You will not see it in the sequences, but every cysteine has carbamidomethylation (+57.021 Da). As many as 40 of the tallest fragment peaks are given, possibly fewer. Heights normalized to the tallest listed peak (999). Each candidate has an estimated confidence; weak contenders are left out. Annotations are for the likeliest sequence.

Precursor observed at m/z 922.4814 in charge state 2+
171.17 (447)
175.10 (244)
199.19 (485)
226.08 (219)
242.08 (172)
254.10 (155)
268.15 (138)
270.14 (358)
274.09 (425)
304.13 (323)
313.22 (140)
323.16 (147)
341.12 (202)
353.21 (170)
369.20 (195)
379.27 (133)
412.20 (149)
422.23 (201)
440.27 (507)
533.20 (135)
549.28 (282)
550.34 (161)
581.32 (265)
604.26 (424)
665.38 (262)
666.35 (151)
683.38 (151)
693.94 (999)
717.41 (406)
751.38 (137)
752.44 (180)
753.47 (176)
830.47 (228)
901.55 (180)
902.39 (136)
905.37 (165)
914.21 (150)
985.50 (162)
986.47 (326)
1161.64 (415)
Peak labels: 171.17 a2 | 175.10 y1 | 199.19 b2 | 242.08 a3 | 270.14 b3 | 304.13 y2 | 353.21 b4-H2O | 440.27 b5-H2O | 533.20 y4 | 581.32 y10^2 | 604.26 y5 | 665.38 b8-H2O | 683.38 b8 | 693.94 y13^2 | 717.41 y6 | 752.44 a9 | 830.47 y7 | 901.55 y8 | 1161.64 y10
Candidates, best first:
#1 VVATSPGAPYAIIANDER (very high, 99%)
Modified residues: none
Molecular formula: C81H130N22O27
Calculated mass: 1842.9476 Da
Precursor error: +0.4 ppm
Share of listed intensity explained: 62%
Backbone bonds with an ion: 11 of 17
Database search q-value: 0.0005
Protein match: GMP synthase [glutamine-hydrolyzing] (guaA, A0ABU5LQ62)
Residues: 148-165
Order not fixed by the main ion series: T4-S5, P6-A8, P9-Y10, N15-D16

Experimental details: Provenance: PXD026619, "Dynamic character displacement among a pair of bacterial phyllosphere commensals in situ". Species listed for the study: Rhizobium sp. Leaf68 and Sphingomonas sp. Leaf257. Digestion protease: trypsin. Data were collected with HCD fragmentation on Orbitrap Fusion. MS2 resolution: low (0.5 m/z tolerance).